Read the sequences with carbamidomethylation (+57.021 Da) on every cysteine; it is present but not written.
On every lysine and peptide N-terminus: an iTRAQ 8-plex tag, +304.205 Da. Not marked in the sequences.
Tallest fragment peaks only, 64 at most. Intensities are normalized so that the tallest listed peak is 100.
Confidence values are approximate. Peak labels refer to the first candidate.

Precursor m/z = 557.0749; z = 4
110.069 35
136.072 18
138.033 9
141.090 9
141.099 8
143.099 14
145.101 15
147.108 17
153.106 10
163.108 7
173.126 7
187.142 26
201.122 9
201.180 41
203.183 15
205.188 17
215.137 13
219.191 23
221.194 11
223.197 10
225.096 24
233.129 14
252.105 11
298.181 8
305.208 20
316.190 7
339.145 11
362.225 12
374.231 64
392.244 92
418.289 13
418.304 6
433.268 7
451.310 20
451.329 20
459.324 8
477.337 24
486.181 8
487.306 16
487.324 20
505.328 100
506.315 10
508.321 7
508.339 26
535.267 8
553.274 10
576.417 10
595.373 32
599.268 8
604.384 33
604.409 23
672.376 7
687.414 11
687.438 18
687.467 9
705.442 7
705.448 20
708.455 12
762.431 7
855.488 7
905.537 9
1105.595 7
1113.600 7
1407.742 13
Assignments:
y1 +K 451.310
y2 +G 508.339
y3 +S 595.373
y4 +L 708.455
y5 +M[Oxidation] 855.488
y10 1407.742
b1 +S 392.244
b2 +L 505.328
b3 +V 604.409
b4 +T 705.448
y6-CH4SO 905.537
b2-H2O 487.324
b4-H2O 687.438
a2 477.337
immonium H 110.069
Candidate: SLVTLTLSHNM[Oxidation]LSGK
Estimated confidence: very strong
Calculated mass: 2224.2711 Da
Intensity explained: 40%
Backbone bonds with an ion: 10 of 14
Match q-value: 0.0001
Measured neutral mass: 2224.270 Da
Order taken from the database: T6-N10

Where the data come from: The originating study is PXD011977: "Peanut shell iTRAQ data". Sample origin: Arachis hypogaea. Sample details: run type: fraction series; material: shell; extract: high-pH reversed-phase peptide fraction; itraq channels: mixed treatment conditions. Digestion: trypsin. Analysis was carried out on TripleTOF 5600.